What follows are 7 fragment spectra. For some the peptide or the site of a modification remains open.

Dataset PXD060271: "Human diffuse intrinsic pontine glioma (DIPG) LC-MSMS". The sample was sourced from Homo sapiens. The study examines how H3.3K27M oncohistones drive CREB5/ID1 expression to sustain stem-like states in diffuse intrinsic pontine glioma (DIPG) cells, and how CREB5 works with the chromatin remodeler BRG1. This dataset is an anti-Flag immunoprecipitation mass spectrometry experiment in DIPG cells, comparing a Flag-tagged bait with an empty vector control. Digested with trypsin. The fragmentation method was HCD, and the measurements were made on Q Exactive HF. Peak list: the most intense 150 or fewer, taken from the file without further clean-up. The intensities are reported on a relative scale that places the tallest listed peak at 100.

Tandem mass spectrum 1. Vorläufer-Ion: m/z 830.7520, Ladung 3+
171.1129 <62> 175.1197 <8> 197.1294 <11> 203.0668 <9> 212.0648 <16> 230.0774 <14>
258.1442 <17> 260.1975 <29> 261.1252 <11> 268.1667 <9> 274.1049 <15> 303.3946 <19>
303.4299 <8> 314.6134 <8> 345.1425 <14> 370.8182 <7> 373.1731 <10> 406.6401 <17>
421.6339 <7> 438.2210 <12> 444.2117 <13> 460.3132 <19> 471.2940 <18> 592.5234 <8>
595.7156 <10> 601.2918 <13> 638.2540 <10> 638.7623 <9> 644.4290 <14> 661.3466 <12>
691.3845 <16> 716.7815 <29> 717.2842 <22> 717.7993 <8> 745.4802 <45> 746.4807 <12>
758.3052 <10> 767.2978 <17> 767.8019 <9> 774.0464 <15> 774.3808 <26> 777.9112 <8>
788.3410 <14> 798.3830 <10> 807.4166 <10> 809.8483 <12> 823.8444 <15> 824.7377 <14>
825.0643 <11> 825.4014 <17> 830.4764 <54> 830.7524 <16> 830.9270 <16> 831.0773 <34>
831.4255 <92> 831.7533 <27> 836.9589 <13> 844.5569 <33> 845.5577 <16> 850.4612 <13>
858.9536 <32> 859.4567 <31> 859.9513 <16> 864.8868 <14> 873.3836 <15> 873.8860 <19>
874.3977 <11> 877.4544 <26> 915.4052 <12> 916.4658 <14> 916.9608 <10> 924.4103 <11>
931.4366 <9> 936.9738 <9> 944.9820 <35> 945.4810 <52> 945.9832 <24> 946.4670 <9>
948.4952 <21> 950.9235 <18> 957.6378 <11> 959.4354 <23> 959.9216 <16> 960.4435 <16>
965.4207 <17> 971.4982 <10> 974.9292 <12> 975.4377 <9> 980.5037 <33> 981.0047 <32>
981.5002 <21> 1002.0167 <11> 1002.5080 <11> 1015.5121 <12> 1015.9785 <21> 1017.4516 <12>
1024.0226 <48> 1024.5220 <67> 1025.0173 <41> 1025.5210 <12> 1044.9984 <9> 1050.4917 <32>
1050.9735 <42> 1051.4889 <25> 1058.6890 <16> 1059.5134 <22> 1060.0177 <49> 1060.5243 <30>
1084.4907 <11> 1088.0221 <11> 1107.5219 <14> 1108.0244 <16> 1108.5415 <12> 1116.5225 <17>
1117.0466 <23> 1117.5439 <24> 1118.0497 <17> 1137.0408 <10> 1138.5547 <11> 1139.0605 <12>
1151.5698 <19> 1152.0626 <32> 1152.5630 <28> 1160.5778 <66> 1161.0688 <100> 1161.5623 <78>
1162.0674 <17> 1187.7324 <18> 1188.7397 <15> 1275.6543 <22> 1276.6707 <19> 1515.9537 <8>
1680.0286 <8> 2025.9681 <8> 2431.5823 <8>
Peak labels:
171.1129: b(2)
258.1442: b(3)
260.1975: y(2)
274.1049: internal SDA
345.1425: internal DASA
373.1731: b(4)
444.2117: b(5)
460.3132: y(4)
644.4290: y(6)
745.4802: y(7)
746.4807: y(7) M+1
774.0464: y(23)(3+)
774.3808: y(23)(3+) M+1
824.7377: p-H2O(3+)
830.7524: p(3+)
844.5569: y(8)
845.5577: y(8) M+1
916.4658: y(17)(2+)
916.9608: y(17)(2+) M+1
944.9820: y(18)(2+)
945.4810: y(18)(2+) M+1
945.9832: y(18)(2+) M+2
957.6378: y(9)
971.4982: y(19)-H2O(2+)
980.5037: y(19)(2+)
981.0047: y(19)(2+) M+1
981.5002: y(19)(2+) M+2
1015.5121: y(20)-NH3(2+)
1024.0226: y(20)(2+)
1024.5220: y(20)(2+) M+1
1025.0173: y(20)(2+) M+2
1025.5210: y(20)(2+) M+3
1058.6890: y(10)
1108.5415: y(22)-NH3(2+)
1117.0466: y(22)(2+)
1117.5439: y(22)(2+) M+1
1118.0497: y(22)(2+) M+2
1151.5698: y(23)-H2O(2+)
1152.0626: y(23)-NH3(2+)
1152.5630: y(23)-NH3(2+) M+1
1160.5778: y(23)(2+)
1187.7324: y(11)
1188.7397: y(11) M+1
Likeliest peptide: AVSDASAGDYGSAIETLVTAISLIK with a potassium ion in place of a proton (+37.956 Da); the site is not settled
P(correct): 0.90
Other candidates: none

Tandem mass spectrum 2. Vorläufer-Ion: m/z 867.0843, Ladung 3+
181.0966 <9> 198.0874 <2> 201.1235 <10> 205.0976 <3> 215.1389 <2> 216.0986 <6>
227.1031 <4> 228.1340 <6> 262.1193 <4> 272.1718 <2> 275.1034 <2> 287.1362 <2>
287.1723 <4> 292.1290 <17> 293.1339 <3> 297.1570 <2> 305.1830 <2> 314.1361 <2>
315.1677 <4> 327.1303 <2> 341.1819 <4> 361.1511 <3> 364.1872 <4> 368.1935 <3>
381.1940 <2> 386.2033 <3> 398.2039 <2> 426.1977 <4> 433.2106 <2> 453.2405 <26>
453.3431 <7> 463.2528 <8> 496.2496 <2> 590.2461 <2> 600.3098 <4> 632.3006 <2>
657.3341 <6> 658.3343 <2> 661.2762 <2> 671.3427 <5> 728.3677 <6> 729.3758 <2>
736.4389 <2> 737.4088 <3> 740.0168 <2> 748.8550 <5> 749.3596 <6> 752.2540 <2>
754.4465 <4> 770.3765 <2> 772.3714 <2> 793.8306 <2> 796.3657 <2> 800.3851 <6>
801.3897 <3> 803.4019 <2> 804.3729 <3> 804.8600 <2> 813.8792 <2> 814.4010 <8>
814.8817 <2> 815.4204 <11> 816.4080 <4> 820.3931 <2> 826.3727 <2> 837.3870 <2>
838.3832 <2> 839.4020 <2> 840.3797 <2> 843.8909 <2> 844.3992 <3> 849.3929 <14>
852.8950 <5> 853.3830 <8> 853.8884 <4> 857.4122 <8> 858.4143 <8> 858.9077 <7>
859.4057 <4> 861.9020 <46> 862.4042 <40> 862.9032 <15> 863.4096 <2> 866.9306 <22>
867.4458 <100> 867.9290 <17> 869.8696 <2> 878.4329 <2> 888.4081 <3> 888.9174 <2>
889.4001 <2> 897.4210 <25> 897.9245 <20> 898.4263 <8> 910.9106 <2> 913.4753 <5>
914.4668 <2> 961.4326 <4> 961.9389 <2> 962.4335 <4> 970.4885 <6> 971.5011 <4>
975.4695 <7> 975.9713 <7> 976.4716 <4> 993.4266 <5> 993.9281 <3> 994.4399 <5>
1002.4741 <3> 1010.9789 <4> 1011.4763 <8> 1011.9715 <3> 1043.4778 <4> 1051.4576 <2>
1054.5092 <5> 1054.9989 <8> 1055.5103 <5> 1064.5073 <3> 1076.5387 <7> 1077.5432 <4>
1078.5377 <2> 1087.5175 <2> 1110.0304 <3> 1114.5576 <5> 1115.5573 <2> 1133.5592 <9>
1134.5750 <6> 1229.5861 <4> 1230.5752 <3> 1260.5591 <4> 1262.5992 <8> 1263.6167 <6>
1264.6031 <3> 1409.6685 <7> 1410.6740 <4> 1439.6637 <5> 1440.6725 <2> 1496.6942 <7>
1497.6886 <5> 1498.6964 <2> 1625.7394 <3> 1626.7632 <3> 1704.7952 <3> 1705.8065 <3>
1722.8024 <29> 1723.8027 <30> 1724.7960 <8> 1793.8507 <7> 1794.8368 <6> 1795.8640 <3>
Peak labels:
198.0874: internal QS-H2O
201.1235: b(2)
216.0986: internal QS
227.1031: internal PE
228.1340: internal AGV
287.1362: internal QSA
287.1723: y(3)-H2O
292.1290: internal YQ
293.1339: internal YQ M+1
305.1830: y(3)
314.1361: internal PES
315.1677: internal SAGV
364.1872: b(3)
463.2528: y(5)
590.2461: internal PESFE
632.3006: b(6)-H2O
657.3341: y(6)
658.3343: y(6) M+1
728.3677: y(7)
729.3758: y(7) M+1
748.8550: y(13)(2+)
749.3596: y(13)(2+) M+1
804.3729: y(14)-H2O(2+)
804.8600: y(14)-NH3(2+)
839.4020: y(8)-H2O
840.3797: y(8)-NH3
852.8950: y(15)-H2O(2+)
853.3830: y(15)-NH3(2+)
853.8884: y(15)-NH3(2+) M+1
857.4122: y(8)
858.4143: y(8) M+1
861.9020: y(15)(2+)
862.4042: y(15)(2+) M+1
862.9032: y(15)(2+) M+2
863.4096: y(15)(2+) M+3
888.4081: y(16)-H2O(2+)
888.9174: y(16)-H2O(2+) M+1
897.4210: y(16)(2+)
897.9245: y(16)(2+) M+1
898.4263: y(16)(2+) M+2
970.4885: y(9)
975.4695: y(18)(2+)
975.9713: y(18)(2+) M+1
976.4716: y(18)(2+) M+2
1002.4741: y(19)-NH3(2+)
1010.9789: y(19)(2+)
1011.4763: y(19)(2+) M+1
1011.9715: y(19)(2+) M+2
1054.5092: y(20)(2+)
1110.0304: y(21)-NH3(2+)
1133.5592: y(10)
1262.5992: y(11)
1409.6685: y(12)
1410.6740: y(12) M+1
1496.6942: y(13)
1497.6886: y(13) M+1
1498.6964: y(13) M+2
1625.7394: y(14)
1704.7952: y(15)-H2O
1705.8065: y(15)-H2O M+1
1722.8024: y(15)
1723.8027: y(15) M+1
1724.7960: y(15) M+2
1793.8507: y(16)
Likeliest peptide: SLYQSAGVAPESFEYIEAH(cam)GTGTK
P(correct): 0.70
Other candidates: none

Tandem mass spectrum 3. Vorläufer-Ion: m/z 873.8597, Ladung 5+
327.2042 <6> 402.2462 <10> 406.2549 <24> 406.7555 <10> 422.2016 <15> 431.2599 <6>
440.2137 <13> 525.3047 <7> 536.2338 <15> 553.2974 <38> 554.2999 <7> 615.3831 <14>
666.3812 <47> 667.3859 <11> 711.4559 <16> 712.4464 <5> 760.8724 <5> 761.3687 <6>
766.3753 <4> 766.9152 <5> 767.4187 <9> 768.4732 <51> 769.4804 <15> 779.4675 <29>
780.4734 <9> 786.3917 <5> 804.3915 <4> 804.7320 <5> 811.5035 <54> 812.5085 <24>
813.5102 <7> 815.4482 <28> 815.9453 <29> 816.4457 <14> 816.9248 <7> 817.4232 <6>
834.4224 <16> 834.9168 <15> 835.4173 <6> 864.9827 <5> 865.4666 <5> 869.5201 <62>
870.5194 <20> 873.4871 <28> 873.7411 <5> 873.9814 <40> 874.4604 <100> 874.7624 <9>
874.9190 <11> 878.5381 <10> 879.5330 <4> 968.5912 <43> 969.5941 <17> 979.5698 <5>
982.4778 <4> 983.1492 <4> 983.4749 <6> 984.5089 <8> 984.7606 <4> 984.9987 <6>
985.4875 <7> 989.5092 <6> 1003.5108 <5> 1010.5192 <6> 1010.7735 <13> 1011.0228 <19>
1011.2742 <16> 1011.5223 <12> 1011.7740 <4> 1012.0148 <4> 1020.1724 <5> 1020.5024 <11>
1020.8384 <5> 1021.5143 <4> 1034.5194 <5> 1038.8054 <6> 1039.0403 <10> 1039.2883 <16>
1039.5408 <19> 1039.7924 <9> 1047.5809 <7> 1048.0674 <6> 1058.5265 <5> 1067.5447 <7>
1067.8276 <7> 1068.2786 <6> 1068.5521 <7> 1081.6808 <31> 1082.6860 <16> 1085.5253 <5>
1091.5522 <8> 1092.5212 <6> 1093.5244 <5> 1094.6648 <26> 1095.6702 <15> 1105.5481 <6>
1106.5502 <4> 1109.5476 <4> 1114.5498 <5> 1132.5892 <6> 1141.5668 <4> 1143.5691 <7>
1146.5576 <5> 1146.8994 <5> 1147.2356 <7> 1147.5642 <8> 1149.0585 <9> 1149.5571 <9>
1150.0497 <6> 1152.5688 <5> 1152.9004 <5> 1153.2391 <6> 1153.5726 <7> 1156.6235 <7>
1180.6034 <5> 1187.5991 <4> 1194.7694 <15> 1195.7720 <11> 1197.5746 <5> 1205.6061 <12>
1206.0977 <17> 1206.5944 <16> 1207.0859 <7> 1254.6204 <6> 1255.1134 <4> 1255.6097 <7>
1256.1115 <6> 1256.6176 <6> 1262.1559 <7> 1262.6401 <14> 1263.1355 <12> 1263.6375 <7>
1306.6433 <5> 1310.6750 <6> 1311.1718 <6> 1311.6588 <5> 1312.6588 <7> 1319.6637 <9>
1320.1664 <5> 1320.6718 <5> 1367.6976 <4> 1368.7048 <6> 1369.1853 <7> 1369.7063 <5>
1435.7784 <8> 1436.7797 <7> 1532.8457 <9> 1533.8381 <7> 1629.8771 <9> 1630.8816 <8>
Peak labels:
327.2042: b(3)
406.2549: y(8)(2+)
406.7555: y(8)(2+) M+1
431.2599: y(4)
536.2338: internal PPPED
615.3831: y(6)
766.9152: y(15)(2+)
767.4187: y(15)(2+) M+1
811.5035: y(8)
812.5085: y(8) M+1
813.5102: y(8) M+2
815.4482: y(16)(2+)
815.9453: y(16)(2+) M+1
816.4457: y(16)(2+) M+2
816.9248: b(14)(2+)
817.4232: b(14)(2+) M+1
1003.5108: y(19)-NH3(2+)
1068.5521: y(20)(2+)
1094.6648: y(11)
1095.6702: y(11) M+1
1146.5576: b(10)-H2O
1255.6097: b(21)(2+)
1256.1115: b(21)(2+) M+1
1256.6176: b(21)(2+) M+2
1310.6750: y(24)(2+)
1311.1718: y(24)(2+) M+1
1368.7048: b(23)(2+)
1435.7784: y(14)
1436.7797: y(14) M+1
1532.8457: y(15)
1533.8381: y(15) M+1
1629.8771: y(16)
1630.8816: y(16) M+1
Likeliest peptide: VNLSQDLEHQLQNIIQELNLEILPPPEDPSVPVALNIGK and a calcium ion in place of two protons (+37.947 Da), position not fixed by the fragments
P(correct): 0.40
Other candidates: none

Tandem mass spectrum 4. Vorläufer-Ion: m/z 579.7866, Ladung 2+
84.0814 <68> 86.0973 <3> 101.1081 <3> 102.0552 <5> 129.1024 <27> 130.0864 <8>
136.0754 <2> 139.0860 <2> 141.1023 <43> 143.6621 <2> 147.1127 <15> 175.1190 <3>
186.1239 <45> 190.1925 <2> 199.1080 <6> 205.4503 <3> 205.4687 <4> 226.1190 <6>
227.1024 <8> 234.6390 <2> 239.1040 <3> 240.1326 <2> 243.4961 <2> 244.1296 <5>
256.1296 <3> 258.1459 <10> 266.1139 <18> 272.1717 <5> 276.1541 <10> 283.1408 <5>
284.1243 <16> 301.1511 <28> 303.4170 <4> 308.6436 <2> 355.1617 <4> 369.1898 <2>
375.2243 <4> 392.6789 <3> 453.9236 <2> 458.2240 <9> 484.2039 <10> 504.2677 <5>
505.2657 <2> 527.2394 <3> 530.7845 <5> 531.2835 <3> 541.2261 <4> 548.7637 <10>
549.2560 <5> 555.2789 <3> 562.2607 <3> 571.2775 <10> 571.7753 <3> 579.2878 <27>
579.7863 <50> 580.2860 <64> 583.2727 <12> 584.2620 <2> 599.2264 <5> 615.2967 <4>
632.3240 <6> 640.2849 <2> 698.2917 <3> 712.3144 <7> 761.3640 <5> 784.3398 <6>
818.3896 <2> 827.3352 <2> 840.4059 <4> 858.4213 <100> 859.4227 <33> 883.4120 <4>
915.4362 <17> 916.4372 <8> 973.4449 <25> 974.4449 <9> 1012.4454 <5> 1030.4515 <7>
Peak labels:
84.0814: K-NH3 immonium
101.1081: K immonium
102.0552: E immonium
129.1024: y(1)-H2O
130.0864: y(1)-NH3
147.1127: y(1)
186.1239: b(1)
199.1080: internal PE-CO
227.1024: internal PE
258.1459: y(2)-H2O
276.1541: y(2)
283.1408: b(2)-H2O
284.1243: b(2)-NH3
301.1511: b(2)
355.1617: internal PEQ
375.2243: y(3)
392.6789: b(6)(2+)
484.2039: internal PEQE
504.2677: y(4)
527.2394: b(4)
571.2775: p-NH3(2+)
571.7753: p-NH3(2+) M+1
579.7863: p(2+)
580.2860: p(2+) M+1
583.2727: internal PEQEV
615.2967: y(5)-NH3
632.3240: y(5)
712.3144: internal PEQEVE
761.3640: y(6)
784.3398: b(6)
840.4059: y(7)-H2O
858.4213: y(7)
859.4227: y(7) M+1
883.4120: b(7)
973.4449: y(8)
974.4449: y(8) M+1
1012.4454: b(8)
Likeliest peptide: (cam)-KDPEQEVEK
P(correct): 0.40
Other candidates: K(cam)DPEQEVEK (prob. 0.35)
The doubt is over which residue is modified.

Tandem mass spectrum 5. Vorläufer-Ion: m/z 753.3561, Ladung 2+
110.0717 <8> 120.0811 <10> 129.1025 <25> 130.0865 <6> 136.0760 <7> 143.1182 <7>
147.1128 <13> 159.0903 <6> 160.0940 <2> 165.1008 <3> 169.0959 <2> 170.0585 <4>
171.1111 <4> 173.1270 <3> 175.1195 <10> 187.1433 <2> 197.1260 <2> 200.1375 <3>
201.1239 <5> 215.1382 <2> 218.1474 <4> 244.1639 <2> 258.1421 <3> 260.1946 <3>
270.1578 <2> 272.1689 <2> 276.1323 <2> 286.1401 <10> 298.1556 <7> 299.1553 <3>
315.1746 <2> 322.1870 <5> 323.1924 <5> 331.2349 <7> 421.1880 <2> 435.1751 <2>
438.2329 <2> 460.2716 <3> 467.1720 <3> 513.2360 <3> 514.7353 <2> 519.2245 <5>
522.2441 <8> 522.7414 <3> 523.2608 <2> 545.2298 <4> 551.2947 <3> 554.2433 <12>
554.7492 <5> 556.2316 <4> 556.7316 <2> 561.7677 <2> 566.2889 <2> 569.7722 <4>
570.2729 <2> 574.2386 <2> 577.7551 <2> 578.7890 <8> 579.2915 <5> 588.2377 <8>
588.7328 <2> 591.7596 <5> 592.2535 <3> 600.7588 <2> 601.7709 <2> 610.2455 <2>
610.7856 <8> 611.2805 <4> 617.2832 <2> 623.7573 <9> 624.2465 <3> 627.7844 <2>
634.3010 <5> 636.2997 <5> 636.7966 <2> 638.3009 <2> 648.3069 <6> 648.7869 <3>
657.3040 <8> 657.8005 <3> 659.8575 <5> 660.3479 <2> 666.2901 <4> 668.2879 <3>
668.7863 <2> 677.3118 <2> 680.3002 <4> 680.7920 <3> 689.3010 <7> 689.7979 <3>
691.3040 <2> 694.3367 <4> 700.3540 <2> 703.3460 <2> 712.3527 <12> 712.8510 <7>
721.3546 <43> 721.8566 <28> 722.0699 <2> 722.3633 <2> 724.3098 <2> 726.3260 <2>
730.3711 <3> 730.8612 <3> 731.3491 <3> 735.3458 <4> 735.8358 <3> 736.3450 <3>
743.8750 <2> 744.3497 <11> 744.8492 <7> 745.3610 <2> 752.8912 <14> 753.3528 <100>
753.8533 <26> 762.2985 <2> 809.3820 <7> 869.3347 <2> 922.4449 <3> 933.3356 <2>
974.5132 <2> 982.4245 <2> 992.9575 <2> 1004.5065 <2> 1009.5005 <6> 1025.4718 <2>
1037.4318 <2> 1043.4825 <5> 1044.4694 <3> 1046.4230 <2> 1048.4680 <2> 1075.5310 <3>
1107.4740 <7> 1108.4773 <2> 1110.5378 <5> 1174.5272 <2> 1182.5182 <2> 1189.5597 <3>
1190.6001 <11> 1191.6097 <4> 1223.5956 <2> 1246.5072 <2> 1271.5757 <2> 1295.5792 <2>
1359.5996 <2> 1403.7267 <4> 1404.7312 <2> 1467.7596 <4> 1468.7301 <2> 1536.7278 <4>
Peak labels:
110.0717: H immonium
129.1025: y(1)-H2O
130.0865: y(1)-NH3
143.1182: a(2)
147.1128: y(1)
171.1111: b(2)
258.1421: a(3)
260.1946: y(2)
286.1401: b(3)
331.2349: y(3)
460.2716: y(4)
467.1720: b(8)(2+)
522.2441: y(9)-CH4SO(2+)
522.7414: y(9)-CH4SO(2+) M+1
545.2298: y(9)-H2O(2+)
554.2433: y(9)(2+)
554.7492: y(9)(2+) M+1
578.7890: y(10)-CH4SO(2+)
579.2915: y(10)-CH4SO(2+) M+1
588.2377: b(10)(2+)
601.7709: y(10)-H2O(2+)
610.7856: y(10)(2+)
623.7573: b(11)(2+)
636.2997: y(11)-CH4SO(2+)
636.7966: y(11)-CH4SO(2+) M+1
668.2879: y(11)(2+)
668.7863: y(11)(2+) M+1
680.3002: b(12)(2+)
721.3546: p-CH4SO(2+)
721.8566: p-CH4SO(2+) M+1
722.3633: p-CH4SO(2+) M+2
726.3260: y(6)
744.3497: p-H2O(2+)
744.8492: p-H2O(2+) M+1
753.3528: p(2+)
753.8533: p(2+) M+1
933.3356: b(8)
982.4245: b(9)-CH4SO
1043.4825: y(9)-CH4SO
1046.4230: b(9)
1107.4740: y(9)
1108.4773: y(9) M+1
1246.5072: b(11)
1359.5996: b(12)
Likeliest peptide: AVDIPHM(ox)DIEALK, carrying a calcium ion in place of two protons (+37.947 Da) at an undetermined site
P(correct): 0.85
Other candidates: none

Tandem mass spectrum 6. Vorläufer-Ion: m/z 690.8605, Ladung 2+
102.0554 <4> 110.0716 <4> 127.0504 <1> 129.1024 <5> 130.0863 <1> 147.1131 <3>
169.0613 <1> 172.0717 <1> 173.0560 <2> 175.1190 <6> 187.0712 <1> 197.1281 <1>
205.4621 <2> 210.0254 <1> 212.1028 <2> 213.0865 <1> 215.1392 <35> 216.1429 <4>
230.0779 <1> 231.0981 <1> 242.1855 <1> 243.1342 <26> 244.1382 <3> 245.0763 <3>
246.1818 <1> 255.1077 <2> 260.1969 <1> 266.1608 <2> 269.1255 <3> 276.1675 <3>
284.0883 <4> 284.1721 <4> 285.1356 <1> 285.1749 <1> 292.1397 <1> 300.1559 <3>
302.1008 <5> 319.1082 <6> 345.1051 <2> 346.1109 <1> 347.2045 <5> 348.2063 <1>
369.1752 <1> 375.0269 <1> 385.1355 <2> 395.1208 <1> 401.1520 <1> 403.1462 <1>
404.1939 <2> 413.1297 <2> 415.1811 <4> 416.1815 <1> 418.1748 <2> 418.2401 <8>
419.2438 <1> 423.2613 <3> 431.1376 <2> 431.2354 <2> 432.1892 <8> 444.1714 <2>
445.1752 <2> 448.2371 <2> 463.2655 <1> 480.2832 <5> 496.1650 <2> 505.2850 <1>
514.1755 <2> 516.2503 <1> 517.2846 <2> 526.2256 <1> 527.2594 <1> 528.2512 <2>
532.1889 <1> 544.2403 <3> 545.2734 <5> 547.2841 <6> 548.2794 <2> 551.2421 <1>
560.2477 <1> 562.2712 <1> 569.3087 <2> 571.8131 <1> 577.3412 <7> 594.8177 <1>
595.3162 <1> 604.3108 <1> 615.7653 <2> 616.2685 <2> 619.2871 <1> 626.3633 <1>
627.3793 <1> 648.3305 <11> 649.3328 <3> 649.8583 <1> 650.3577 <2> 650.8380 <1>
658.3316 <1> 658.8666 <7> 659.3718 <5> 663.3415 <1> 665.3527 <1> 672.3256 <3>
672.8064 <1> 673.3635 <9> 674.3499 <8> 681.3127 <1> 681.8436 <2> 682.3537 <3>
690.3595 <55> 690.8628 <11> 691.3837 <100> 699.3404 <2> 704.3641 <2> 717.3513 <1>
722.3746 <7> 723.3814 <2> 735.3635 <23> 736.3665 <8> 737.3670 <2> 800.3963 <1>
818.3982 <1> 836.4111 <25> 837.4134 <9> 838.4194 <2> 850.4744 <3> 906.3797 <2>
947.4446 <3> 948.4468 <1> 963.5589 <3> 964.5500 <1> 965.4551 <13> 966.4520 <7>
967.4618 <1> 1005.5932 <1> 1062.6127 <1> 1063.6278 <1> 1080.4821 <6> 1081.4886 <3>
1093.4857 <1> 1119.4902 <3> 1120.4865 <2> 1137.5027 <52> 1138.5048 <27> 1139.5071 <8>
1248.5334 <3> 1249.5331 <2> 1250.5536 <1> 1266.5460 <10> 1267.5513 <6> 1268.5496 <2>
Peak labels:
110.0716: H immonium
129.1024: y(1)-H2O
130.0863: y(1)-NH3
147.1131: y(1)
172.0717: b(2)
255.1077: b(3)-CH4SO
266.1608: y(2)-H2O
284.1721: y(2)
285.1749: y(2) M+1
319.1082: b(3)
401.1520: b(4)-NH3
418.1748: b(4)
431.2354: y(3)
658.8666: p-CH4SO(2+)
659.3718: p-CH4SO(2+) M+1
682.3537: p-NH3(2+)
690.8628: p(2+)
722.3746: y(5)
723.3814: y(5) M+1
850.4744: y(6)
963.5589: y(7)
1062.6127: y(8)
Likeliest peptide: NGM(ox)VLKPH(cam)FHK
P(correct): 0.40
Other candidates: none

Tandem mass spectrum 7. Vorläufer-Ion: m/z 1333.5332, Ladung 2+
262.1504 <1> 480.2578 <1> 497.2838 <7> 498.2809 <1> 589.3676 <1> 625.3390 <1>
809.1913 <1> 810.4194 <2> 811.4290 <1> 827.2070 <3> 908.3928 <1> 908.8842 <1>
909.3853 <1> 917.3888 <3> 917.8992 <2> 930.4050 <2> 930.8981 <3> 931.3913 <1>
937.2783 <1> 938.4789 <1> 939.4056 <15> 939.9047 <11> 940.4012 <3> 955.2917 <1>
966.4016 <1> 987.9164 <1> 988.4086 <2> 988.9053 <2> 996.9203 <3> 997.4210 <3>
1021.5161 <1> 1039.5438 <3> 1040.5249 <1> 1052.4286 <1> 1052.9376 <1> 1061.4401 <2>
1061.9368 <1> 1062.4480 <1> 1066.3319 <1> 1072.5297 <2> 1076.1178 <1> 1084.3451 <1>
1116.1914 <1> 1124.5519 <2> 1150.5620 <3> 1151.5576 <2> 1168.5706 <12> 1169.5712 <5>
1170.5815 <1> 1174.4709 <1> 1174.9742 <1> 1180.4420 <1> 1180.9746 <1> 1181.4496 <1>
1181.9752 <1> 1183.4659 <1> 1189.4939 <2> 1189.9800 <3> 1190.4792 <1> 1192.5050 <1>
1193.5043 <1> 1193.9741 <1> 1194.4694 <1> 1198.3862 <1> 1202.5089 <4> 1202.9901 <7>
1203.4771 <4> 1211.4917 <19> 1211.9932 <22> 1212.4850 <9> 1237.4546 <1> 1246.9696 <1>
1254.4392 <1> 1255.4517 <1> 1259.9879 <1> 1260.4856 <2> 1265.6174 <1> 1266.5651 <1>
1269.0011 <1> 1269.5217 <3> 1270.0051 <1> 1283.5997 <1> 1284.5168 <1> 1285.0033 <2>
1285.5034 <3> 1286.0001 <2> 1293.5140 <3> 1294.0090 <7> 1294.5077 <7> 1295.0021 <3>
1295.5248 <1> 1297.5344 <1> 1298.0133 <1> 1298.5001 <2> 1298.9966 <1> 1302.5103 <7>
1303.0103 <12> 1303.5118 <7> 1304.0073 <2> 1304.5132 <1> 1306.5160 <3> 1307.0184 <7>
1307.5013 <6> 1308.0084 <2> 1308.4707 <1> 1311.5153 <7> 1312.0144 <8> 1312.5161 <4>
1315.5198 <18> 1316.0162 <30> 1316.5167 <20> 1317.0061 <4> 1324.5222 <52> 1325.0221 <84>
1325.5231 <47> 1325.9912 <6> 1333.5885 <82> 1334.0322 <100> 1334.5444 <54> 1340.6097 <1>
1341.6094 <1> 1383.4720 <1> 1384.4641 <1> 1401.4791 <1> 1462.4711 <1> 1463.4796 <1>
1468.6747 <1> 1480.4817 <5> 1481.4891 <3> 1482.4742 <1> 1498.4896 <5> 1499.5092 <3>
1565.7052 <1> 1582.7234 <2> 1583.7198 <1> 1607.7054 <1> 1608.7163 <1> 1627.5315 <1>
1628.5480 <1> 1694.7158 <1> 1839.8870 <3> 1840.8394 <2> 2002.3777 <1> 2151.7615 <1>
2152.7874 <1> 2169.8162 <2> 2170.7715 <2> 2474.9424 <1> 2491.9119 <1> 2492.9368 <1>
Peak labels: none
Likeliest peptide: unidentified